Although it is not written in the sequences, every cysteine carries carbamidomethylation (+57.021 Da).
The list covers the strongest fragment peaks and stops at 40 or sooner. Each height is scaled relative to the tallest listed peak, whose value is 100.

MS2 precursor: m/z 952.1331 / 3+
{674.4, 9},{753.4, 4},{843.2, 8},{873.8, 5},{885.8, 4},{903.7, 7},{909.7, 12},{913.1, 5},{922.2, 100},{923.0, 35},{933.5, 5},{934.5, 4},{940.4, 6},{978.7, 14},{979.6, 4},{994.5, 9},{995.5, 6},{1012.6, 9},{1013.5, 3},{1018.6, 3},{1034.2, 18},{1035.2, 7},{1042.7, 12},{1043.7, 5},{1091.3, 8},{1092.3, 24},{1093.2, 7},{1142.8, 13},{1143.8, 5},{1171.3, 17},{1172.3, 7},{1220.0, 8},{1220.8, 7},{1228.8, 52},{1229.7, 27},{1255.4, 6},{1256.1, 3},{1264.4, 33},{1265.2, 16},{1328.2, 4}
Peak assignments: {"y17 2+": 922.2, "y23 2+": 1228.8, "y24 2+": 1264.4, "y20 2+": 1092.3, "y22 2+": 1171.3, "y18 2+": 978.7, "y21 2+": 1142.8, "y19 2+": 1042.7, "y27 3+": 909.7, "y6": 674.4, "b12": 1012.6, "b12-H2O": 994.5, "b23 2+": 1091.3, "y8": 933.5, "b10-H2O": 753.4, "y26 2+": 1328.2, "b12 iso1": 1013.5}
Possible sequences:
#1 GAAGAAN[Deamidated]GTVQLPPYAHTTAAMQPSQQSK 85%
Monoisotopic mass: 2853.3716 Da | Mass error: +2.1 ppm | Explained intensity: 62% | Backbone bonds with an ion: 12 of 28 | From protein: COP1 (CHLRE_02g085050v5, A0A141CN33) | Residues: 711-739 | Taxon: Chlamydomonas reinhardtii

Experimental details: The analysed material came from Chlamydomonas reinhardtii. Digest: trypsin. Acquired on LTQ Orbitrap with CID. The fragment scans are low resolution (about ±0.5 m/z).